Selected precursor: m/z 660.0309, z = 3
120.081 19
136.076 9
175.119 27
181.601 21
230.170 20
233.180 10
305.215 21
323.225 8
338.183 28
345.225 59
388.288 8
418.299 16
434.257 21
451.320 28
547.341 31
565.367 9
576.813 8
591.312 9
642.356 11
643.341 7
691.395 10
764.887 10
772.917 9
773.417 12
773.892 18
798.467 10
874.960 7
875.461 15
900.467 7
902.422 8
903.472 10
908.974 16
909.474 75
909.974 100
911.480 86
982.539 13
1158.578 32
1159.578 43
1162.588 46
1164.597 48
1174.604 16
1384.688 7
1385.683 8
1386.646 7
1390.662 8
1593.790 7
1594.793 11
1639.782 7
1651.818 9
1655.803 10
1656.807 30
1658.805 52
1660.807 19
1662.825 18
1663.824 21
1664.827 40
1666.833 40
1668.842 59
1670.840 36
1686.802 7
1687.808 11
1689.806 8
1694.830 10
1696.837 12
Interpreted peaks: {"immonium F": 120.081, "cleaved tag": 305.215, "b1+": 434.257, "y1+": 451.320, "b2+": 547.341, "b4+": 691.395, "y11++": 772.917, "y11++ isotope": 773.417, "y4+": 798.467, "y7+": 1174.604}
Ranking: {"[TMTpro]-ELGSLPQEAFEK[TMTpro] with a sodium ion in place of a proton (+21.982 Da); the site is not settled": "40%"}
Measured neutral mass: 1977.071 Da

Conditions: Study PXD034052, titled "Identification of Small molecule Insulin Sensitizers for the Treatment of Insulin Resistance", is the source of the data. Sampled organism(s): Mus musculus. Conditions of this sample: multiplex: pooled TMTpro-16plex channels of mixed experimental conditions. The protease here was trypsin. Instrument = Orbitrap Eclipse; fragmentation = HCD.